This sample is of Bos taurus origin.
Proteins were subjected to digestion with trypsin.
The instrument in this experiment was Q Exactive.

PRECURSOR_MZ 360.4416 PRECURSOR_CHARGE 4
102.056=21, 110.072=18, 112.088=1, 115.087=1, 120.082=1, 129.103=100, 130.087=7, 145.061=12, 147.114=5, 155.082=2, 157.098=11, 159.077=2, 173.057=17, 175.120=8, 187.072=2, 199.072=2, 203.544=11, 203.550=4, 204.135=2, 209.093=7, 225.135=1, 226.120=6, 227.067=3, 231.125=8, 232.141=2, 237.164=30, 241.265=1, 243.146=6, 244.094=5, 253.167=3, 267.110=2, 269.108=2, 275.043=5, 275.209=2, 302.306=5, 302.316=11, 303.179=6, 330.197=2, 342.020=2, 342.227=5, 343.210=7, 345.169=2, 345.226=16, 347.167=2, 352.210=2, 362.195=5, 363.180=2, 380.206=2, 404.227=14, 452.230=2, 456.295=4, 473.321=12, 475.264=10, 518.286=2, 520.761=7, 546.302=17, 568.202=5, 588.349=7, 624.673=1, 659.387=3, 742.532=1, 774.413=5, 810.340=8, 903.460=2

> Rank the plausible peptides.
GVNKHEDADIRGK (confidence 99%)

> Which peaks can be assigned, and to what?
imm E at 102.056, imm H at 110.072, imm R-NH3 at 112.088, a2+ at 129.103, y1-NH3+ at 130.087, y1+ at 147.114, b2+ at 157.098, int(DA-CO) at 159.077, int(DA) at 187.072, y2+ at 204.135, y4++ at 237.164, a3+ at 243.146, int(HE) at 267.110, y6++ at 330.197, y3-H2O+ at 342.227, y3-NH3+ at 343.210, int(NKH) at 380.206, y8++ at 452.230, y4-NH3+ at 456.295, y4+ at 473.321, b5-H2O+ at 518.286, y9++ at 520.761, y5+ at 588.349, y6+ at 659.387, y7+ at 774.413, y8+ at 903.460

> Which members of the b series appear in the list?
b2.

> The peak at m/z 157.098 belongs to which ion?
Peak m/z 157.098 -> b2+: the first 2 residues (GV), charge 1+.